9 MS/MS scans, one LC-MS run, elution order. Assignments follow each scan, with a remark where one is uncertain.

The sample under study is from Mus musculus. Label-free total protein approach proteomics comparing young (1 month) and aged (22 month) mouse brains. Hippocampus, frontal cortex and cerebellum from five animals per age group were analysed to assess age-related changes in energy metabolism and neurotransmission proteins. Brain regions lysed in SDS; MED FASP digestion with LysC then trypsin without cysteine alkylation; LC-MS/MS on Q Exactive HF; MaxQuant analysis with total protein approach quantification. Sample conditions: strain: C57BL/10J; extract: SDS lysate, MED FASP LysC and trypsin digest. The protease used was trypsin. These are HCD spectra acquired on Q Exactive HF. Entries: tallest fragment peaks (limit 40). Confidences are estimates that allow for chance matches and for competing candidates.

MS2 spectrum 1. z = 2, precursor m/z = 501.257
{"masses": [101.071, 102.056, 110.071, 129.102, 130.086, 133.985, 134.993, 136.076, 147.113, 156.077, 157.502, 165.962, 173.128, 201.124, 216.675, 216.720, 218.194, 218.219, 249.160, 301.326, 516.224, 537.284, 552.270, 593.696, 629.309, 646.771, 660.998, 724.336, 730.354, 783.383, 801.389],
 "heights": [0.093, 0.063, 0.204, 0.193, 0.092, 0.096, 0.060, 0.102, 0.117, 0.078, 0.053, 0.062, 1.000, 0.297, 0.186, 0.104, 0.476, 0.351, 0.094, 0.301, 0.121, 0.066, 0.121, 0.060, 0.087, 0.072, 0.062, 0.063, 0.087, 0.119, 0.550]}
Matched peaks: none made
Interpretation: unknown

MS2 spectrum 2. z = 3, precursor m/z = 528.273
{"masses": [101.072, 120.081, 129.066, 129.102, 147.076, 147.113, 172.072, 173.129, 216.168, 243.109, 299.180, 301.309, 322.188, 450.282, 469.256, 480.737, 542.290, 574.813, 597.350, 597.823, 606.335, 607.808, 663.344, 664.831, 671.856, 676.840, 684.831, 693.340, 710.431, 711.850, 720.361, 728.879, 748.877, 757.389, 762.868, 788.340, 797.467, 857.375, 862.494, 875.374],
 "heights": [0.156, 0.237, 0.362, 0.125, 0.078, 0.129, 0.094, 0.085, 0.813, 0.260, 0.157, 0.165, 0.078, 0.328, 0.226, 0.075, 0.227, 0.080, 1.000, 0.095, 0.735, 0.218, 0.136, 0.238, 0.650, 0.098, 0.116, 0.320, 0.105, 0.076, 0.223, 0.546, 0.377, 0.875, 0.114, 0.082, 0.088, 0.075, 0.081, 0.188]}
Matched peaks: none made
Interpretation: no reliable match

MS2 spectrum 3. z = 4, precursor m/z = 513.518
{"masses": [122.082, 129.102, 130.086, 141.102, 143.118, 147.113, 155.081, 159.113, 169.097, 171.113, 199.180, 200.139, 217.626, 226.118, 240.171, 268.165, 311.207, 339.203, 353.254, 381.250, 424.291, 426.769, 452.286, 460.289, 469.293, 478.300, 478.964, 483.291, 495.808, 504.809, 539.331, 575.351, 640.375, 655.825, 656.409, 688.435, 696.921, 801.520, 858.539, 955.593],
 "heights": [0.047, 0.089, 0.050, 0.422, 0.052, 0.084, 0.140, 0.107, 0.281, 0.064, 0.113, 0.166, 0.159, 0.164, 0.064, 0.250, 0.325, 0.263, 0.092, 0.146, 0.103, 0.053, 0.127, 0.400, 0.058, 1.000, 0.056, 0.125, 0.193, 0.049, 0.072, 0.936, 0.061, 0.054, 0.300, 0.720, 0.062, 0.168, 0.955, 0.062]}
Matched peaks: 147.113 -> y1 +K, 169.097 -> b2 +AP, 268.165 -> b3 +V, 381.250 -> b4 +L, 129.102 -> y1-H2O, 130.086 -> y1-NH3, 141.102 -> a2, 240.171 -> a3, 353.254 -> a4
Interpretation: APVLNKTETVGMTDAQTFK
Posterior probability: 0.60

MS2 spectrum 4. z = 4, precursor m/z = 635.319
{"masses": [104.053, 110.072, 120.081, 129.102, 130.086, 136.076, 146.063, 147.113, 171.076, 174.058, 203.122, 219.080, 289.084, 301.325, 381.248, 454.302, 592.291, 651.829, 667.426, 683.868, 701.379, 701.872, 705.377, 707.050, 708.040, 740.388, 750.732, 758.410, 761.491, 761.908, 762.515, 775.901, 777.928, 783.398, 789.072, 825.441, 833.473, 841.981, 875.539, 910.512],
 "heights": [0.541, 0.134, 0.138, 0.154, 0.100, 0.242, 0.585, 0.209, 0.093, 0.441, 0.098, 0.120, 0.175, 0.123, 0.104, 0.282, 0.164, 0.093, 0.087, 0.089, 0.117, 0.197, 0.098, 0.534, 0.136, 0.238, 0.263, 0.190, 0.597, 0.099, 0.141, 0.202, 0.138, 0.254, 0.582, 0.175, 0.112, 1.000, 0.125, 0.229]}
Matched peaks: 147.113 -> y1 +K, 841.981 -> y14^2, 910.512 -> y15^2 +H, 707.050 -> y18^3 +GNQ, 750.732 -> y19^3 +M, 789.072 -> y20^3 +D, 174.058 -> b1 +[Acetyl]-M, 289.084 -> b2 +D, 129.102 -> y1-H2O, 130.086 -> y1-NH3, 833.473 -> y14-NH3^2, 146.063 -> a1, 104.053 -> Imm-M, 110.072 -> Imm-H
Interpretation: [Acetyl]-MDMGNQHPSISRLQEIQREVK
Posterior probability: 0.90
Molecular formula: C105H176N34O35S2
Intensity explained: 54%
Bond coverage: 6 of 20
Protein's organism: Mus musculus

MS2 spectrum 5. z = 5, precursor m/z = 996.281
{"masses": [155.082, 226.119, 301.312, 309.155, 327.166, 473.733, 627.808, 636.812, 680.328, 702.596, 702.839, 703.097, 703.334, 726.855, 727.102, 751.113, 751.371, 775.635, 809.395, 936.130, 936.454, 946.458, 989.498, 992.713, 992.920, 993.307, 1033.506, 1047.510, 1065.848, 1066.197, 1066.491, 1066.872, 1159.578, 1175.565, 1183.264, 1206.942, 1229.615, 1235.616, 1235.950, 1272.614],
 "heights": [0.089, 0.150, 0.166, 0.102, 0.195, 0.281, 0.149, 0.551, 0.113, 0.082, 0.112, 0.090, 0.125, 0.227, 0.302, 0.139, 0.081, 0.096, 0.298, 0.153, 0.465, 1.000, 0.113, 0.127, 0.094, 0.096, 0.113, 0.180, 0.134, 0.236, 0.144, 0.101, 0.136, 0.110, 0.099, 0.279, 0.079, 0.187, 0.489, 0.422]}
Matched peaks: none made
Interpretation: no peptide assigned

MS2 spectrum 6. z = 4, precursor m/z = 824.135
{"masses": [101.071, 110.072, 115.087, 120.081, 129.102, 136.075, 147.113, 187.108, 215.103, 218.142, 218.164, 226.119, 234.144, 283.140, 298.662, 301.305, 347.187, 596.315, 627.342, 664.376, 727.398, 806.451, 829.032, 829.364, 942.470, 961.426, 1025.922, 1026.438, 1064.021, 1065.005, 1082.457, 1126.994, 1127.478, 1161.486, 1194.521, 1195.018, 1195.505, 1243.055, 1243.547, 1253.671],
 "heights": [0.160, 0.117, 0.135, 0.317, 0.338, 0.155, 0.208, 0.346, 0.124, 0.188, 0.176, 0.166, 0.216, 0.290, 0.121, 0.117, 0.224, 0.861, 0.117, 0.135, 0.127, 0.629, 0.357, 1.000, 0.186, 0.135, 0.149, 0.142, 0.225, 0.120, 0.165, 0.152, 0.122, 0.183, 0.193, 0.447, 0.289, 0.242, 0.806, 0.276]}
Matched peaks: none made
Interpretation: no peptide assigned

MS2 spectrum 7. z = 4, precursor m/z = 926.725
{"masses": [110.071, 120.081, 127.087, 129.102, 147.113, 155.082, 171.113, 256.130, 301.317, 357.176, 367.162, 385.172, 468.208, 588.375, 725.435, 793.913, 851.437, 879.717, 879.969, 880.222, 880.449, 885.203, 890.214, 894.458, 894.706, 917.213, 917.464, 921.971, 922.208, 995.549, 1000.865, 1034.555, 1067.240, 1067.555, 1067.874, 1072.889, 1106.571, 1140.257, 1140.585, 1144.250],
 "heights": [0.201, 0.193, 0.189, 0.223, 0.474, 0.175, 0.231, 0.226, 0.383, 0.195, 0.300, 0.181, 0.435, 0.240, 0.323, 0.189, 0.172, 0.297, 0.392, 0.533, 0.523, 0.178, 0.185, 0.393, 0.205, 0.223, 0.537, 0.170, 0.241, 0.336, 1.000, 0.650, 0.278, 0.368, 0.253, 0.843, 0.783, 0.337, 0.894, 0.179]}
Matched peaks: none made
Interpretation: none found

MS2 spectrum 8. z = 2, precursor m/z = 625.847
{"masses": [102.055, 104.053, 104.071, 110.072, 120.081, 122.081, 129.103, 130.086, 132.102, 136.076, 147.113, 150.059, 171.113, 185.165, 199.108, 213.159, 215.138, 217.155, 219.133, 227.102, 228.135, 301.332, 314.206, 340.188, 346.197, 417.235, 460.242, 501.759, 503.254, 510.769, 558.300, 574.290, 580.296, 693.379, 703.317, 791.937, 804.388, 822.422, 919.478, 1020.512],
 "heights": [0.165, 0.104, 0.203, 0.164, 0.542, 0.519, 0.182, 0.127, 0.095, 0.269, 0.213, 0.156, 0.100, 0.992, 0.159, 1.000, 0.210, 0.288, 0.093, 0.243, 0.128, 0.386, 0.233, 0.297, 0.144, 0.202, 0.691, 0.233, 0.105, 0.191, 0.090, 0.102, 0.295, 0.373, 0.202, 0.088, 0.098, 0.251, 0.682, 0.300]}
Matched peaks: none made
Interpretation: no confident match

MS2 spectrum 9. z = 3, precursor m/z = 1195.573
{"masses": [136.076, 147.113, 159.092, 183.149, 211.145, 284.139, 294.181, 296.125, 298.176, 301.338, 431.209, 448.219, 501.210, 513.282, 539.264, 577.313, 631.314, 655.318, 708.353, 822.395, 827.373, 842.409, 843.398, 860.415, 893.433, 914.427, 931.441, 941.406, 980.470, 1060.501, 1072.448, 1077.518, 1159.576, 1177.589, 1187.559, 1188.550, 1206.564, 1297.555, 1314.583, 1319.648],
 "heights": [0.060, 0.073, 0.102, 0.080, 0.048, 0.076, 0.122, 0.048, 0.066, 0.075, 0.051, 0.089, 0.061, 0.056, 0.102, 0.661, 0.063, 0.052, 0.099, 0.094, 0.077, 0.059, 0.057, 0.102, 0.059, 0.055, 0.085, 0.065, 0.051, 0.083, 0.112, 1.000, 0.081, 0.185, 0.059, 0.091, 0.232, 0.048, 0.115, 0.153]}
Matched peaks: none made
Interpretation: no peptide assigned